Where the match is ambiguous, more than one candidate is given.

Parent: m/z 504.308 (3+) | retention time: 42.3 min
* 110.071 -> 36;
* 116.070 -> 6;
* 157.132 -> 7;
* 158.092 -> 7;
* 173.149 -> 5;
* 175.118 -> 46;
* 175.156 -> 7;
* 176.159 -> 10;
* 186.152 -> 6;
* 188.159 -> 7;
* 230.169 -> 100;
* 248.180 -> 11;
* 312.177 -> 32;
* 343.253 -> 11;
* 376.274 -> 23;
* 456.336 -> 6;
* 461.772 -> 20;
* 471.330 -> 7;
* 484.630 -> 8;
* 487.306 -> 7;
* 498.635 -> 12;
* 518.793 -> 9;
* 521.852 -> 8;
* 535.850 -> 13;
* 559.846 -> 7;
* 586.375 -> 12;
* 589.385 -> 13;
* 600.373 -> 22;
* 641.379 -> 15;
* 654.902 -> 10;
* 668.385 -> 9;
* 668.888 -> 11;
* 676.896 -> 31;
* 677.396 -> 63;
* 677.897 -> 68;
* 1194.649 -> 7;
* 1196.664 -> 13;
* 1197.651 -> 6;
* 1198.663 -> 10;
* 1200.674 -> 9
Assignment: [+229.1629]-LLQK[+229.1629]EEHR [very high]
Modifications: a TMT 6/10/11-plex tag on the N-terminus and a TMT 6/10/11-plex tag on K4 | Chemical formula: C61[13C]8H117N17[15N]2O18 | Monoisotopic mass: 1509.9033 Da | Matched intensity: 41% | Cleavages seen: 6 of 7 | From protein: Serine/threonine-protein kinase 10 (Stk10, O55098) | Position in protein: 570-577 | Neutral mass: 1509.902 Da | Residues the ladder does not order: Q3-K4
Assigned peaks:
| m/z | ion |
|---|---|
| 110.071 | imm(H) |
| 158.092 | y1-NH3 |
| 175.118 | y1 |
| 230.169 | tag ion |
| 312.177 | y2 |
| 343.253 | b1 |
| 456.336 | b2 |
| 471.330 | b4²⁺ |
| 498.635 | precursor-NH3³⁺ |
| 535.850 | b5²⁺ |
| 600.373 | b6²⁺ |

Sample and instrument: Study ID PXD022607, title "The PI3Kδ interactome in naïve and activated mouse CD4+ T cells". Sample species: Mus musculus. Affinity purification of biotin-tagged PI3K p110δ from primary mouse CD4+ T cells, compared with control purifications from BirA-only mice, identifies the p110δ interactome. Purifications from unstimulated and TCR-stimulated cells were compared, and the interactome of naïve CD4+ T cells was compared with that of IL-2-expanded T cell blasts. Three independent experiments were TMT10plex-labelled and pooled. Recorded for this sample: material: CD4+ T cell blasts; extract: streptavidin affinity purification; mixed: p110δ-AviTag vs control pull-down, unstimulated vs TCR-stimulated. Cleaved with trypsin. Fragmentation by HCD; spectra measured on Q Exactive Plus.